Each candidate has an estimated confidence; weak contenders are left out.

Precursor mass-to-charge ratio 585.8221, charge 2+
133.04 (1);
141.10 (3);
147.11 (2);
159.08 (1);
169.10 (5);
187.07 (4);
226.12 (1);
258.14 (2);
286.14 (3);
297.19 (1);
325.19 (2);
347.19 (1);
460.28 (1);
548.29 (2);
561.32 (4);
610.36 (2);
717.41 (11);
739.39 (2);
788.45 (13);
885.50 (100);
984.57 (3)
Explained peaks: PA-CO internal (141.10), y1 (147.11), a2 (159.08), PA internal (169.10), b2 (187.07), PAG internal (226.12), a3 (258.14), b3 (286.14), VPAG internal (325.19), y3 (347.19), y4 (460.28), y5 (561.32), y7 (717.41), y8 (788.45), y9 (885.50), y10 (984.57)
Matches:
#1 ADVPAGVTLAEK (very strong)
PTMs: none
Mass error: +0.4 ppm
Protein: Periplasmic oligopeptide-binding protein OppA (oppA, P23843)
Location: 27-38
Taxon: Escherichia coli
Order not shown by the fragments: A1-D2, G6-V7, A10-E11

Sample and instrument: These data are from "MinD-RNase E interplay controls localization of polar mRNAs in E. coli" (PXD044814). Sample origin: Escherichia coli. Recorded for this sample: strain: chi1488 (minicell-producing); material: minicells (cell poles); extract: anti-GFP pull-down of MS2-GFP-bound RNA, on-bead tryptic digest. Proteolysis: trypsin. Tandem mass spectra were obtained on Q Exactive Plus. Fragment m/z values are singly charged equivalents where a charge could be assigned, and as recorded otherwise.